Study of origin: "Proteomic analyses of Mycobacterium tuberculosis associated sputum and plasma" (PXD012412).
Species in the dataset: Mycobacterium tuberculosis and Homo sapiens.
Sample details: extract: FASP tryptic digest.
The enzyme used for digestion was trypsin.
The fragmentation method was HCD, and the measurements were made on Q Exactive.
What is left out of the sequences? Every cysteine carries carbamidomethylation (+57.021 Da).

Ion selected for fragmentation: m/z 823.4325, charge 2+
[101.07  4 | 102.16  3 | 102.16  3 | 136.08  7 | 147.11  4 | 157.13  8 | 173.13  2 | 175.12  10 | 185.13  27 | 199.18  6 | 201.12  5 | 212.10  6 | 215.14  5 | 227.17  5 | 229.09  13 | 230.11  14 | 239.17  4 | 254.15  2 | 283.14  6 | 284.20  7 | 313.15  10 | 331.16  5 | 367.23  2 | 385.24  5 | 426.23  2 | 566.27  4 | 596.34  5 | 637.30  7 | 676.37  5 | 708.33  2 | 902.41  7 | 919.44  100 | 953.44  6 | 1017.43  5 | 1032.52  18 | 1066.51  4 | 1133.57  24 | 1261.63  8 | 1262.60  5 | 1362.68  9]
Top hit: IAVTQTLPNAAYNNR (confidence 99%)
Modified residues: none; Mass error: -4.8 ppm; Source protein: Olfactomedin-4 (OLFM4, Q6UX06); Position in protein: 358-372; Neutral mass: 1644.850 Da; Termini: one end was not made by the enzyme
Matched peaks: 919.44 is y8 | 185.13 is b2 | 1133.57 is y10 | 1032.52 is y9 | 230.11 is internal-TQ | 229.09 is internal-NN | 313.15 is internal-TQT-18 | 175.12 is y1 | 1362.68 is y12 | 1261.63 is y11 | 157.13 is a2 | 284.20 is b3 | 637.30 is y5 | 902.41 is y8-17 | 136.08 is imm Y | 212.10 is internal-PN | 283.14 is internal-PNA | 215.14 is internal-TL | 596.34 is b6-18 | 331.16 is internal-TQT | 201.12 is internal-VT | 385.24 is b4 | 101.07 is imm Q | 566.27 is y4 | 367.23 is b4-18 | 173.13 is internal-VT-28 | 708.33 is y6 | 426.23 is internal-TLPN